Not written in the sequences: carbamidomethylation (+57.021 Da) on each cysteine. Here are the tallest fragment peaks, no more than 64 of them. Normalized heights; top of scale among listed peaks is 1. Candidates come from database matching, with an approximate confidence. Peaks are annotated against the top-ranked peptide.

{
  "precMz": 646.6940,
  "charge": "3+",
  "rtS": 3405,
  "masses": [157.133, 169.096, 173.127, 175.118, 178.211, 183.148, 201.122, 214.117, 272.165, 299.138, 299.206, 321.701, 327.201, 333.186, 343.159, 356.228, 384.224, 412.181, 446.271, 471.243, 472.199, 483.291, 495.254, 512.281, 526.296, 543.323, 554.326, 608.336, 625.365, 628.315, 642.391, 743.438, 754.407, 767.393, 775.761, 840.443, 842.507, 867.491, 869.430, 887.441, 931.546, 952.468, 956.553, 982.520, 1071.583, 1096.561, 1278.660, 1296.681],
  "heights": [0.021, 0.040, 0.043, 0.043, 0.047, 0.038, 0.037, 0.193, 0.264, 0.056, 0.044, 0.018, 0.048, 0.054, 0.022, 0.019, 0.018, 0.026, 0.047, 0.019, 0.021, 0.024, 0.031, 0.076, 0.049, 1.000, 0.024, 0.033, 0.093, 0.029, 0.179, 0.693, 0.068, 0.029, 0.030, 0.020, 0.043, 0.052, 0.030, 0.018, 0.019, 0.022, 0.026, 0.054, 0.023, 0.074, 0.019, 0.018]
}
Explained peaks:
  543.323 y(5)
  743.438 y(7)
  272.165 y(5)(2+)
  214.117 b(3)
  642.391 y(6)
  625.365 b(7)
  512.281 b(6)
  1096.561 b(11)
  754.407 b(8)
  982.520 b(10)
  333.186 y(3)
  867.491 b(9)
  526.296 y(5)-17
  327.201 b(4)
  446.271 y(4)
  299.206 a(4)
  173.127 int. VT-28
  842.507 y(8)
  175.118 y(1)
  201.122 int. VT
  608.336 b(7)-17
  495.254 b(6)-17
  956.553 y(9)
  1071.583 y(10)
  343.159 int. LDN
  472.199 int. ELDN
  1278.660 b(13)-18
  471.243 int. IELD
  356.228 a(5)
  384.224 b(5)
  321.701 y(6)(2+)
  1296.681 b(13)
Match: AAALGQIELDNVTVPLSAR
Confidence in the match: 0.99
Mods: none
Elemental formula: C84H144N24O28
Calculated monoisotopic mass: 1937.0582 Da
Error: +1.0 ppm
Explained intensity: 88%
Bond coverage: 15 of 18
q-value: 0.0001
Observed mass: 1937.060 Da
Stretches of unproven order: S17-A18

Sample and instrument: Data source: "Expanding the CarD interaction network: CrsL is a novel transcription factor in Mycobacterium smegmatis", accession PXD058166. The sample was prepared from Mycolicibacterium smegmatis. Conditions of this sample: material: cells; genotype: ApeB-FLAG; treatment: anhydrotetracycline induction; dose: 10 ng/mL anhydrotetracycline; time: stationary phase (24 h); medium: Middlebrook 7H9 with 0.2% glycerol and 0.05% Tween 80; extract: anti-FLAG immunoprecipitation eluate. The peptides come from proteins digested with trypsin. Spectra were acquired by HCD fragmentation; the instrument was Orbitrap Fusion Lumos.